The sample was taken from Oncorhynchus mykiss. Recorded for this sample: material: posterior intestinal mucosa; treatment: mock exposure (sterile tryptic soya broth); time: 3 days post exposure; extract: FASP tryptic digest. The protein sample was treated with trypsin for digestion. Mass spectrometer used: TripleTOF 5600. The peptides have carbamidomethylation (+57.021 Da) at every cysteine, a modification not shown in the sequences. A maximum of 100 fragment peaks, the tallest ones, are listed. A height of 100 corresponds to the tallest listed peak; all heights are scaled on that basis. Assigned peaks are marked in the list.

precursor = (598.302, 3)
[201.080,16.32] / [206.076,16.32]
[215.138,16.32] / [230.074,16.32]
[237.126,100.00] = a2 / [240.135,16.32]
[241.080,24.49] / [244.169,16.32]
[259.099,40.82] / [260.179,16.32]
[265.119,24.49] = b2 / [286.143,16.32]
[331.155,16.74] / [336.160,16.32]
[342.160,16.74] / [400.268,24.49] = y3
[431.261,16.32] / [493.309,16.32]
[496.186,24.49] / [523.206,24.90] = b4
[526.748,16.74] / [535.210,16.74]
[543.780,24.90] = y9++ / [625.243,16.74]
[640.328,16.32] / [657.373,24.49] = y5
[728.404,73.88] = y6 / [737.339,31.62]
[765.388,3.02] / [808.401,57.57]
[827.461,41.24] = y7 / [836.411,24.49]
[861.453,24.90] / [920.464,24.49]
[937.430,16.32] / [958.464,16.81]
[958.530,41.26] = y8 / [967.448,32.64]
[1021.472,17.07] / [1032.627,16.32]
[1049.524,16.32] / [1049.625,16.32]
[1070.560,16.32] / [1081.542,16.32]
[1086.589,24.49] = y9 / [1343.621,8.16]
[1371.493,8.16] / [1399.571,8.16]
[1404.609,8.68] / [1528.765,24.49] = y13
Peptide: TYEEIAQMVAEQPRK
Match probability: 99%
Competing matches: none close
Modified residues: none
Formula: C77H125N21O26S
Share of listed intensity explained: 37%
Bonds covered: 8 of 14
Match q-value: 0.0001
Residues the ladder does not order: T1-Y2, I5-A6, E11-Q12, P13-K15